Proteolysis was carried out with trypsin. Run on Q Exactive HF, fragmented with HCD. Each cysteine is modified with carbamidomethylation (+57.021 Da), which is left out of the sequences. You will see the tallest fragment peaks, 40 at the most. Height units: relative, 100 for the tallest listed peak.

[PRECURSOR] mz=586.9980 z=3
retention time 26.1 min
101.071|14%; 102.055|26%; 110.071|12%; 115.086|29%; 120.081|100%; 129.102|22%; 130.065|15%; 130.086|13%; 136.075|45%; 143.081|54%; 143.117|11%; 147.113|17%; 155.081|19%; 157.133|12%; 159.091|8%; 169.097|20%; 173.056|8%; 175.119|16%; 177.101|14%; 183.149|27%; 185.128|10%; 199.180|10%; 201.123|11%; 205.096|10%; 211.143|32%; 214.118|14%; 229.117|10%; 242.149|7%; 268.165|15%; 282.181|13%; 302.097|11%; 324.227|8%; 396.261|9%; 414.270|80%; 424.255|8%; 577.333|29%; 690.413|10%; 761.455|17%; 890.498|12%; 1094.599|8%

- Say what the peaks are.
  147.113 = y1, 414.270 = y4, 577.333 = y5, 690.413 = y6, 761.455 = y7, 890.498 = y8, 143.081 = b2, 214.118 = b3, 424.255 = b5, 129.102 = y1-H2O, 130.086 = y1-NH3, 396.261 = y4-H2O, 115.086 = a2, 155.081 = internal PG, 157.133 = internal AL-CO, 169.097 = internal AP, 177.101 = internal GF-CO, 183.149 = internal PL-CO, 185.128 = internal AL, 205.096 = internal GF, 211.143 = internal PL, 242.149 = internal IQ, 268.165 = internal PGI, 282.181 = internal APL, 324.227 = internal PLI, 101.071 = Q immonium, 102.055 = E immonium, 120.081 = F immonium, 136.075 = Y immonium

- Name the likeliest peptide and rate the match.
  1. AAAPLIQGFEALYPGIK (confidence 99%)

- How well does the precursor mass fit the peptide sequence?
  Error in ppm: +0.3 (calculated m/z 586.9978).

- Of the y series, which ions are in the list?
  y1, y4, y5, y6, y7 and y8.